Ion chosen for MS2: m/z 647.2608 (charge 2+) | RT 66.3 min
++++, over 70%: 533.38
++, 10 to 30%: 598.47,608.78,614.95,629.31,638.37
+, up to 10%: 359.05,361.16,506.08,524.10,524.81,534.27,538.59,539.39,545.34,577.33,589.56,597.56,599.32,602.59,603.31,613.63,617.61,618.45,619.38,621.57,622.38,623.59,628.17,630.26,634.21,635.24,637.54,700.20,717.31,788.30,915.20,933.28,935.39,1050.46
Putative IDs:
  RSDFDFS(ph)DPK - moderate
Neutral mass: 1292.507 Da
Assigned peaks: parent-H3PO4 2+ = 598.47, b5-H2O = 603.31, parent-H2O 2+ = 638.37, y6 = 788.30

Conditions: The sample comes from Mus musculus. The sample: material: hippocampus; time: 9 months of age; extract: TiO2-enriched phosphopeptides. The protein sample was treated with trypsin for digestion. Recorded with CID fragmentation (instrument: LTQ Orbitrap Elite). MS2 resolution: low (0.5 m/z tolerance).